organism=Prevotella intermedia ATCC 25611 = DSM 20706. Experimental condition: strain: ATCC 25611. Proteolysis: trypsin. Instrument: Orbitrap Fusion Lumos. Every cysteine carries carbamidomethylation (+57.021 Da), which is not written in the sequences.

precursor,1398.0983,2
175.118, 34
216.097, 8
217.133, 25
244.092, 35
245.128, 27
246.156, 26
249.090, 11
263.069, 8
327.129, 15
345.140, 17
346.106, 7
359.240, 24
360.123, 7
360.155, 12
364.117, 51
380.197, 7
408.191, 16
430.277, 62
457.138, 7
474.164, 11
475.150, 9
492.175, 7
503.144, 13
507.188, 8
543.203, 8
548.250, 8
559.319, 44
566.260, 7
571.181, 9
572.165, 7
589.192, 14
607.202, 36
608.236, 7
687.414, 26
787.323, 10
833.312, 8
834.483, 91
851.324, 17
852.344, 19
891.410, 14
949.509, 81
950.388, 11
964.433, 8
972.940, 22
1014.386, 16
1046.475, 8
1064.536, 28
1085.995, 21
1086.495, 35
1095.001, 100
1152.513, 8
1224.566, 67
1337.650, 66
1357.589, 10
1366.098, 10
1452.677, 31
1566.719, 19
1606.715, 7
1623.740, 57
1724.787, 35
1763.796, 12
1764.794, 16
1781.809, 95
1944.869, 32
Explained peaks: {"y1": 175.118, "a2": 216.097, "PF-CO internal": 217.133, "b2": 244.092, "PF internal": 245.128, "y2": 246.156, "TM[Oxidation] internal": 249.090, "M[Oxidation]D internal": 263.069, "b3-H2O": 327.129, "b3": 345.140, "TM[Oxidation]D-H2O internal": 346.106, "y3": 359.240, "M[Oxidation]DP internal": 360.123, "DPF internal": 360.155, "TM[Oxidation]D internal": 364.117, "PFY internal": 408.191, "y4": 430.277, "b4-H2O": 474.164, "b4-NH3": 475.150, "b4": 492.175, "M[Oxidation]DPF internal": 507.188, "b5-CH4SO": 543.203, "y5": 559.319, "PFYGT internal": 566.260, "b5-H2O": 589.192, "b5": 607.202, "y6": 687.414, "b7-CH4SO": 787.323, "b7-H2O": 833.312, "y7": 834.483, "b7": 851.324, "y16++": 891.410, "y8": 949.509, "b8-CH4SO": 950.388, "y17-NH3++": 964.433, "y17++": 972.940, "b8": 1014.386, "y18++": 1046.475, "y9": 1064.536, "y19-H2O++": 1085.995, "y19-NH3++": 1086.495, "y19++": 1095.001, "y20++": 1152.513, "y10": 1224.566, "y11": 1337.650, "p-CH4SO++": 1366.098, "y12": 1452.677, "y13": 1566.719, "y14-NH3": 1606.715, "y14": 1623.740, "y15": 1724.787, "y16-H2O": 1763.796, "y16-NH3": 1764.794, "y16": 1781.809, "y17": 1944.869}
Assignment: NETM[Oxidation]DPFYGTGNDICDDFKEALAR
Posterior probability: 99%
Could also be: nothing close
Mods: oxidation on M4; Molecular formula: C118H175N31O44S2; Calculated monoisotopic mass: 2794.1851 Da; Precursor error: -1.1 ppm; Bond coverage: 22 of 23; Observed mass: 2794.182 Da; Residues whose order the peaks leave open: N1-E2